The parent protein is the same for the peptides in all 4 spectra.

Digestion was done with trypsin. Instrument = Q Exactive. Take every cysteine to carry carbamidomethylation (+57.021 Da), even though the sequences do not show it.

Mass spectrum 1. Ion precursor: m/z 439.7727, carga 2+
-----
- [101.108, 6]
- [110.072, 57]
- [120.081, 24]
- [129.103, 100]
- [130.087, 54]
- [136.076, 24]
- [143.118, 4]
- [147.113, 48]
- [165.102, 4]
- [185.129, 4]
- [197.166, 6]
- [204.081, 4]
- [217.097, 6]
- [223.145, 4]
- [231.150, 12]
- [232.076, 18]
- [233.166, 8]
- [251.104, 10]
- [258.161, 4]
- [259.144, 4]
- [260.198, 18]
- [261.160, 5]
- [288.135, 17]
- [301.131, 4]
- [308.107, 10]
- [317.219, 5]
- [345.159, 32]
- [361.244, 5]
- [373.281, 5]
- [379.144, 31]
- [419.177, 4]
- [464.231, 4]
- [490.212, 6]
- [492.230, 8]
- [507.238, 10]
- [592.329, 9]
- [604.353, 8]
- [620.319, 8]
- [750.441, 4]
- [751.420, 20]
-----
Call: KFLETLK (firm, 99%)
Identified fragments: 101.11 = a1, 120.08 = immonium F, 129.10 = y1-H2O, 130.09 = y1-NH3, 147.11 = y1, 258.16 = b2-H2O, 259.14 = b2-NH3, 260.20 = y2, 361.24 = y3, 750.44 = y6
Probably mixed in: KFCALLK [z=2] - 373.28 = y3, 507.24 = b4, 620.32 = b5, 751.42 = y6

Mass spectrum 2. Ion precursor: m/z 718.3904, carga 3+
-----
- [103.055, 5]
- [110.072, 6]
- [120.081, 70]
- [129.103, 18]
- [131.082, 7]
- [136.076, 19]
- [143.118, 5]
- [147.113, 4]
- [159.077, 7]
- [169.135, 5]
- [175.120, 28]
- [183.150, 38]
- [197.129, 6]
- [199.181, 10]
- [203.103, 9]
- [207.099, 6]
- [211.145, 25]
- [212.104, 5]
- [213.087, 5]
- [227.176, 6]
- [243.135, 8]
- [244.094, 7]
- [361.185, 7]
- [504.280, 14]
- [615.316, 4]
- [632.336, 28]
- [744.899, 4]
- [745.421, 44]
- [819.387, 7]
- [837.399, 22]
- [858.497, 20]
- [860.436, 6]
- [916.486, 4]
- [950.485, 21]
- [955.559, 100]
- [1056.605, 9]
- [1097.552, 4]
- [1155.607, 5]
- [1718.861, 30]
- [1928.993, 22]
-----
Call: KSVYETEIFTPLIQTVER (firm, 99%)
Identified fragments: 120.08 = immonium F, 136.08 = immonium Y, 175.12 = y1, 183.15 = int PL-CO, 199.18 = int LI-CO, 211.15 = int PL, 227.18 = int LI, 243.14 = int EI, 504.28 = y4, 615.32 = y5-NH3, 632.34 = y5, 745.42 = y6, 819.39 = b7-H2O, 837.40 = b7, 858.50 = y7, 950.49 = b8, 955.56 = y8, 1056.61 = y9, 1097.55 = b9

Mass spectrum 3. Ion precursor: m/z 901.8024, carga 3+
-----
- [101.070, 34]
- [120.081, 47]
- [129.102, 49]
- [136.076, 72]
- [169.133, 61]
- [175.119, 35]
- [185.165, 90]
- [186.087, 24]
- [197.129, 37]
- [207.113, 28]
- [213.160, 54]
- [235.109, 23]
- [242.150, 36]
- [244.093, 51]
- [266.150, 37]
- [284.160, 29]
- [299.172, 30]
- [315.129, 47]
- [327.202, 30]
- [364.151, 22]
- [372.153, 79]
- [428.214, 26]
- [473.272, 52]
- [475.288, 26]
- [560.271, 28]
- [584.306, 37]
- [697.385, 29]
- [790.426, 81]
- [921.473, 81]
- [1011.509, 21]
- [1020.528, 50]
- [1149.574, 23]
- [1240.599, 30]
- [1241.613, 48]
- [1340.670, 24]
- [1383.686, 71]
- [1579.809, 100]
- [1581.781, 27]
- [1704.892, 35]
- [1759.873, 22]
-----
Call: IVNEQIQADLPVSFEVMSLDEAKK (firm, 99%)
Identified fragments: 101.07 = immonium Q, 120.08 = immonium F, 129.10 = y1-H2O, 169.13 = int PV-CO, 185.17 = a2, 197.13 = int PV, 207.11 = int SF-CO, 213.16 = b2, 235.11 = int SF, 242.15 = int QI, 244.09 = int NE, 266.15 = int PVS-H2O, 284.16 = int PVS, 315.13 = int QAD, 327.20 = b3, 364.15 = int SFE, 372.15 = int NEQ, 428.21 = int IQAD, 475.29 = y4, 560.27 = int PVSFE, 584.31 = b5, 697.39 = b6, 790.43 = y7, 921.47 = y8, 1011.51 = b9, 1020.53 = y9, 1149.57 = y10, 1383.69 = y12, 1579.81 = y14

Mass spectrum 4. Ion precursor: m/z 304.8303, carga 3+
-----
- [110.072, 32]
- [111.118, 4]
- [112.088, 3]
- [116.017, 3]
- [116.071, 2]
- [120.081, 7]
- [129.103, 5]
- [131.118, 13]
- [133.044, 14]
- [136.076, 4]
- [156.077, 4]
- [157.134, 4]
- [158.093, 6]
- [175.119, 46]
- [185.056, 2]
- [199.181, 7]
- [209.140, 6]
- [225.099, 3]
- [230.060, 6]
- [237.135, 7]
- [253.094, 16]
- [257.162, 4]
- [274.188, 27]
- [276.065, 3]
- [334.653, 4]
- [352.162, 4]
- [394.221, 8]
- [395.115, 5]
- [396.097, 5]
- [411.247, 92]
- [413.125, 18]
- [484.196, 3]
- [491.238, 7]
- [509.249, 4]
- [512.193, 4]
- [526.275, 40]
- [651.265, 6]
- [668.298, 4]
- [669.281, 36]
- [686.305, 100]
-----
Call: IICDHVR (firm, 99%)
Identified fragments: 110.07 = immonium H, 112.09 = immonium R-NH3, 133.04 = immonium C(cam), 158.09 = y1-NH3, 175.12 = y1, 199.18 = a2, 209.14 = int HV-CO, 225.10 = int DH-CO, 237.14 = int HV, 253.09 = int DH, 257.16 = y2-NH3, 274.19 = y2, 276.07 = int CD, 334.65 = y5-H2O(2+), 352.16 = int DHV, 394.22 = y3-NH3, 411.25 = y3, 413.13 = int CDH, 509.25 = y4-NH3, 512.19 = int CDHV, 526.28 = y4, 668.30 = y5-H2O, 669.28 = y5-NH3, 686.31 = y5

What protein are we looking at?
Alanine--tRNA ligase (alaS, A0A0B7GYM9, Treponema phagedenis).

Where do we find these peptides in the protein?
KSVYETEIFTPLIQTVER (247-264), IICDHVR (282-288), KFLETLK (367-373), IVNEQIQADLPVSFEVMSLDEAKK (514-537).

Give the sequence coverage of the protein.
In residues: 56 of 600, or 9%.